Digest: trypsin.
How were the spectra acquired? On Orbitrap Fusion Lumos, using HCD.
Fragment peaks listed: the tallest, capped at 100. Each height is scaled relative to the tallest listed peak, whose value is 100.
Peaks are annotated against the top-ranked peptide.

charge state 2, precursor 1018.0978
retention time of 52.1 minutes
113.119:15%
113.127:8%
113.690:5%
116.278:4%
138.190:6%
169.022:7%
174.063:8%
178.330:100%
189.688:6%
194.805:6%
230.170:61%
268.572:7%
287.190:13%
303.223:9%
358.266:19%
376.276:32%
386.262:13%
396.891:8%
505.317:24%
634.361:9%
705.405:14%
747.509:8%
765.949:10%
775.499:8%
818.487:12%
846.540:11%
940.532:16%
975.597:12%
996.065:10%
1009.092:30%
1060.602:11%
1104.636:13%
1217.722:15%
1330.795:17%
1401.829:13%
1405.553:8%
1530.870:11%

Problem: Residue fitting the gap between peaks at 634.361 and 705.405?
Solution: Gap of 71.044 observed, consistent with residue mass 71.037 for alanine (A).

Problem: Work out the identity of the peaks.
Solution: 376.28 -> y1; 505.32 -> y2; 634.36 -> y3; 705.41 -> y4; 818.49 -> y5; 1060.60 -> y7; 775.50 -> b3; 846.54 -> b4; 975.60 -> b5; 1104.64 -> b6; 1217.72 -> b7; 1330.80 -> b8; 1401.83 -> b9; 1530.87 -> b10; 765.95 -> b10 2+; 358.27 -> y1-H2O; 303.22 -> a1; 747.51 -> a3; 1009.09 -> precursor-H2O 2+; 230.17 -> tag ion

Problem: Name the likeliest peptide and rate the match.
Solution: [TMT6plex]-TSK[TMT6plex]AEELLAEEK[TMT6plex]
Confidence: 99%

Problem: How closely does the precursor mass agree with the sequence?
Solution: The error is -0.3 ppm relative to the theoretical m/z of 1018.0981.

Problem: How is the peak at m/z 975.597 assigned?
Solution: m/z 975.597 is labelled b5, which refers to the first 5 residues (TSKAE), charge 1+.

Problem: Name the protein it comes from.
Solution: Dynamin-1-like protein (DNM1L, O00429), residues 595 to 606.

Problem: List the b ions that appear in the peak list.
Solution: b3, b4, b5, b6, b7, b8, b9 and b10.